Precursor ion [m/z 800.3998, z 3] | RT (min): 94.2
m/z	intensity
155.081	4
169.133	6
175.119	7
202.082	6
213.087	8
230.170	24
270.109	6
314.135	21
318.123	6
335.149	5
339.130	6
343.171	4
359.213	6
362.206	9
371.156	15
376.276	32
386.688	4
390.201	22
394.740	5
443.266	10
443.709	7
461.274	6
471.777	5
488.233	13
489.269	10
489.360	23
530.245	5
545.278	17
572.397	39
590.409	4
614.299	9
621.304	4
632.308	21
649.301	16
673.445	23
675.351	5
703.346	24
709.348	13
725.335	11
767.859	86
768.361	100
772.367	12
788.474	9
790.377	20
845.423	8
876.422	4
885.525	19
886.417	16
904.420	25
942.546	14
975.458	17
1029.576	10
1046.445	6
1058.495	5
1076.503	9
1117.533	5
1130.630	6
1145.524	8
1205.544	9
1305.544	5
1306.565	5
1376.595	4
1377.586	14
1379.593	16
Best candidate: (+229.16)-EGESASNATETSGPDM(+15.99)TIK(+229.16) (80%); (+229.16)-EGESASNATETSGP(+15.99)DMTIK(+229.16) (10%)
These differ only in where the modification sits.
Source protein: PALM2-AKAP2 fusion protein (PALM2AKAP2, Q9Y2D5)
Position in protein: 176-194
Peak identities for the leading candidate:
| m/z | ion |
|---|---|
| 230.170 | whole tag |
| 270.109 | int GPD |
| 359.213 | b1 |
| 376.276 | y1 |
| 489.360 | y2 |
| 545.278 | b3 |
| 572.397 | y3-H2O |
| 590.409 | y3 |
| 614.299 | b4-H2O |
| 632.308 | b4 |
| 673.445 | y4-CH4SO |
| 675.351 | a5 |
| 703.346 | b5 |
| 772.367 | b6-H2O |
| 788.474 | y5-CH4SO |
| 790.377 | b6 |
| 876.422 | a7 |
| 885.525 | y6-CH4SO |
| 886.417 | b7-H2O |
| 904.420 | b7 |
| 942.546 | y7-CH4SO |
| 975.458 | b8 |
| 1029.576 | y8-CH4SO |
| 1058.495 | b9-H2O |
| 1076.503 | b9 |
| 1130.630 | y9-CH4SO |
| 1205.544 | b10 |
| 1376.595 | b12-NH3 |

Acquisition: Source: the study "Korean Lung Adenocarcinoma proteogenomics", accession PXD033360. The sample originates from Homo sapiens. Cleavage enzyme: trypsin. MS/MS on Q Exactive, fragmentation by HCD.